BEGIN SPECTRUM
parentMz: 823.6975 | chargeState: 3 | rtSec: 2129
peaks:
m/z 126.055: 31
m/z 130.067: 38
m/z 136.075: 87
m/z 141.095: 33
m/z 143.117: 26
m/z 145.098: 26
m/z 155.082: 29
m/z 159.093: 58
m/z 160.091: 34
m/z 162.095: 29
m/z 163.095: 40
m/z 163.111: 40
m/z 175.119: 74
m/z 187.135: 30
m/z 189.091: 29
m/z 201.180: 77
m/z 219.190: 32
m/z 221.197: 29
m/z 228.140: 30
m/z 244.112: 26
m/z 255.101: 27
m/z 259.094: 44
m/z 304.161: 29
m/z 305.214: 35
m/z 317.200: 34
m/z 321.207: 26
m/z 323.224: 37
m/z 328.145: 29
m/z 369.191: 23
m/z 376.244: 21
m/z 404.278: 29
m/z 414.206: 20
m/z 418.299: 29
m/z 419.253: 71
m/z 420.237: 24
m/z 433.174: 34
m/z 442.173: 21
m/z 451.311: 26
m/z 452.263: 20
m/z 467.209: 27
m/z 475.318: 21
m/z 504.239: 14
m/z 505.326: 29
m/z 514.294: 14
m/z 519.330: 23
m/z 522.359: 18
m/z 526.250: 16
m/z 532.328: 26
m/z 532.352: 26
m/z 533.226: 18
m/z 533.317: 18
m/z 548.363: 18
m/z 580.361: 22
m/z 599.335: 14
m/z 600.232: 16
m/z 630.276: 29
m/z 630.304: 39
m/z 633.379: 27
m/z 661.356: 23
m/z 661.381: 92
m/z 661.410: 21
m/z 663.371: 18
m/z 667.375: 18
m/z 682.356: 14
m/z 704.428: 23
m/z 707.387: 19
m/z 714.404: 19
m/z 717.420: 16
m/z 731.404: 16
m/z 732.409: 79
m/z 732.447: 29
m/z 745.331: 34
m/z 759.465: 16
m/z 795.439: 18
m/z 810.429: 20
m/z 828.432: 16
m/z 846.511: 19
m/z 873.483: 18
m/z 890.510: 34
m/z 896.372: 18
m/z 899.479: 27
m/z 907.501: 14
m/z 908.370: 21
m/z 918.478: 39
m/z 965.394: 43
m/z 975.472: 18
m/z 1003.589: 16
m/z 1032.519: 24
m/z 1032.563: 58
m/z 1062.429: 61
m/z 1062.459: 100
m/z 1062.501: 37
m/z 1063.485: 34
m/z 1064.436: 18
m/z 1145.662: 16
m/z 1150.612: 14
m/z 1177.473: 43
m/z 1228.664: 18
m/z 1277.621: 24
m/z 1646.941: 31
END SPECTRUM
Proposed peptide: (itraq8)-NLEAWGGLM(ox)DPGYN(deam)YYER (firm)
Share of listed intensity explained: 38%
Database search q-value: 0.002
Observed mass: 2468.071 Da
Peak annotations:
- 175.12: y1
- 304.16: y2
- 467.21: y3
- 630.28: y4
- 745.33: y5
- 908.37: y6
- 965.39: y7
- 1062.46: y8
- 1177.47: y9
- 419.25: b1
- 532.33: b2
- 661.38: b3
- 732.41: b4
- 918.48: b5
- 1032.56: b7
- 1145.66: b8
- 896.37: y15-NH3^2+
- 714.40: b4-H2O
- 1228.66: b9-CH4SO
- 633.38: a3
- 704.43: a4
- 890.51: a5
- 414.21: internal WGGL
- 433.17: internal GLM(ox)D
- 136.08: imm(Y)
- 159.09: imm(W)
- 305.21: intact tag

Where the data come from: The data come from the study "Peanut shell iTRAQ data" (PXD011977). Sample organism: Arachis hypogaea. Protein digestion was performed with trypsin. Instrument of acquisition: TripleTOF 5600.